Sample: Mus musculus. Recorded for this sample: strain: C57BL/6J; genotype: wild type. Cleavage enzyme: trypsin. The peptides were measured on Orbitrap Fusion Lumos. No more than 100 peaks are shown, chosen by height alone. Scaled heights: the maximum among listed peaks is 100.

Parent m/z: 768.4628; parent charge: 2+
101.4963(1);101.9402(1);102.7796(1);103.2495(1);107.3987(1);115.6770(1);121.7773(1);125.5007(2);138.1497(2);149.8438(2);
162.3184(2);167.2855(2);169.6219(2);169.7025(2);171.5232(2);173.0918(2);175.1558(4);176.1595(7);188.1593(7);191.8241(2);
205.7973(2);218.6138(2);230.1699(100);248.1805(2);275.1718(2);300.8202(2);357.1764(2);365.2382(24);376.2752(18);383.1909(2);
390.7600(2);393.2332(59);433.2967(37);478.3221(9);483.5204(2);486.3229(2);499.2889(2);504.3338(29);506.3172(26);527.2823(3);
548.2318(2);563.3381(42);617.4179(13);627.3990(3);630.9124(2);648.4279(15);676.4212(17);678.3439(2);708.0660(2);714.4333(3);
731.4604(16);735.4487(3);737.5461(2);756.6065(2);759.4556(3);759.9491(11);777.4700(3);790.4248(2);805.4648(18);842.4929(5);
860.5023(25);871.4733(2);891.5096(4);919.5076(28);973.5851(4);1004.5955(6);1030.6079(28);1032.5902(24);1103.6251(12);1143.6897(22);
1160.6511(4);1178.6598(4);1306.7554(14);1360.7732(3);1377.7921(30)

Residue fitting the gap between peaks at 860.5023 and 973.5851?
Between the peaks lies a gap of 113.0828, matching leucine or isoleucine (L/I), for which the residue mass is 113.0841.

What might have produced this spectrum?
- (tmt)-YLGIENLAGK(tmt) (0.99)

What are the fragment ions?
y1+ +K(tmt) = 376.2752, y2+ +G = 433.2967, y3+ +A = 504.3338, y4+ +L = 617.4179, y5+ +N = 731.4604, y6+ +E = 860.5023, y7+ +I = 973.5851, y8+ +G = 1030.6079, y9+ +L = 1143.6897, b1+ +(tmt)-Y = 393.2332, b2+ +L = 506.3172, b3+ +G = 563.3381, b4+ +I = 676.4212, b5+ +E = 805.4648, b6+ +N = 919.5076, b7+ +L = 1032.5902, b8+ +A = 1103.6251, b9+ +G = 1160.6511, y3-H2O+ = 486.3229, y5-NH3+ = 714.4333, y6-H2O+ = 842.4929, a1+ = 365.2382, a2+ = 478.3221, a4+ = 648.4279, a5+ = 777.4700, a6+ = 891.5096, a7+ = 1004.5955, precursor-H2O++ = 759.4556, precursor-NH3++ = 759.9491, internal-IEN = 357.1764, tag ion = 230.1699

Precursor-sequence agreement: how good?
Error in ppm: -0.9 (calculated m/z 768.4635).